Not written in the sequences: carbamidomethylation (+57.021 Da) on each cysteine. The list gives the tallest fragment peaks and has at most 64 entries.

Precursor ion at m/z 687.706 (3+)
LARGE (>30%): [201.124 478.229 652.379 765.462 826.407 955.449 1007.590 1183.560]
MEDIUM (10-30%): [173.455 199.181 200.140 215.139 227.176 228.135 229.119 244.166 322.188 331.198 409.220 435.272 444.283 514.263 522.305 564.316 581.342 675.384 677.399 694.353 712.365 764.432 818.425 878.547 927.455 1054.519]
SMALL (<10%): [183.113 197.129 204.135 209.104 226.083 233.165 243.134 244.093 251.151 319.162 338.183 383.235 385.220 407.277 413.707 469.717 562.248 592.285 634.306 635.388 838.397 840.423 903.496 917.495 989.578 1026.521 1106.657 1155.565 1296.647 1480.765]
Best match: DLREPTNEVEILAHISPK (confidence 0.99)
Modifications: none; Theoretical neutral mass: 2060.0902 Da; Matched intensity: 79%; Organism: Fusobacterium nucleatum; Measured neutral mass: 2060.096 Da
Fragment matches: 244.166: y(2) | 331.198: y(3) | 444.283: y(4) | 581.342: y(5) | 652.379: y(6) | 765.462: y(7) | 383.235: y(7)++ | 878.547: y(8) | 1007.590: y(9) | 1106.657: y(10) | 229.119: b(2) | 385.220: b(3) | 514.263: b(4) | 712.365: b(6) | 826.407: b(7) | 413.707: b(7)++ | 955.449: b(8) | 478.229: b(8)++ | 1054.519: b(9) | 1183.560: b(10) | 592.285: b(10)++ | 1296.647: b(11) | 1480.765: b(13) | 564.316: y(5)-NH3 | 989.578: y(9)-H2O | 694.353: b(6)-H2O | 469.717: b(8)-NH3++ | 201.124: a(2) | 927.455: a(8) | 1026.521: a(9) | 1155.565: a(10) | 199.181: int. IL-CO | 209.104: int. AH | 215.139: int. EI-CO | 226.083: int. NE-H2O | 227.176: int. IL | 243.134: int. EI | 244.093: int. NE | 251.151: int. HI | 322.188: int. LAH | 338.183: int. HIS | 409.220: int. AHIS | 435.272: int. ILAH

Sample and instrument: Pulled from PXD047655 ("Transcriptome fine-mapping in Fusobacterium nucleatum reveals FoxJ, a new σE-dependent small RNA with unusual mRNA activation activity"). The biological material was derived from Fusobacterium nucleatum subsp. nucleatum ATCC 23726. Experimental condition: strain: ATCC 23726; material: cells; genome: NZ_CP028109.1. Proteins were subjected to digestion with trypsin. Data were collected with HCD fragmentation on Orbitrap Fusion.